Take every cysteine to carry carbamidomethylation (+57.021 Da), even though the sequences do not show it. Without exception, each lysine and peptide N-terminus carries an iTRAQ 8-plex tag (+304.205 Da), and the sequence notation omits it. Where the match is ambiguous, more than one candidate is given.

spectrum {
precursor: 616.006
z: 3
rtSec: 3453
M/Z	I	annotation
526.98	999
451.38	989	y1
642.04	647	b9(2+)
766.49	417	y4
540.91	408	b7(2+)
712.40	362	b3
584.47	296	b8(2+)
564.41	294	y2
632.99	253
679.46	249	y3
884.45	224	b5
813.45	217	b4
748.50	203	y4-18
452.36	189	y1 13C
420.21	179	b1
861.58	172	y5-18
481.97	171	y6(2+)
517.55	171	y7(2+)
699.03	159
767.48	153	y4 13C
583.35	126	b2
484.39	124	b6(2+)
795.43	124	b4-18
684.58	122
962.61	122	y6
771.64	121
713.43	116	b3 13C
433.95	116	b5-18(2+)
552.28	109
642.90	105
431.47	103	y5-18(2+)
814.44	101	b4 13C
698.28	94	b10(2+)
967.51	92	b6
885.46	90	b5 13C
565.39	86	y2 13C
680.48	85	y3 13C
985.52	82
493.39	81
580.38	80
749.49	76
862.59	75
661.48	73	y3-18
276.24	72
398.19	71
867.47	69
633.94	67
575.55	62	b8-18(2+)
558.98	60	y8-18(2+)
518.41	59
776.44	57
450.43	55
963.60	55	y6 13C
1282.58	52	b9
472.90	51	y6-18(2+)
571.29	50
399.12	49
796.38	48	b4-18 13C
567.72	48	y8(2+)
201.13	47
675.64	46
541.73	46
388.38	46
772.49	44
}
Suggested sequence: DYETAT[-18.0106]LSDIK
Reliability: 65%
Alternatives: other [35%]
Observed mass: 1844.996 Da

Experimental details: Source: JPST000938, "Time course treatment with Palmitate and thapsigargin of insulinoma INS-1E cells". Source species: Rattus rattus. Sample conditions: material: INS-1E insulinoma cells; strain: INS-1E. Digestion protease: trypsin. Run on LTQ Orbitrap Velos, fragmented with CID. Expect fragment mass errors of up to 0.5 m/z.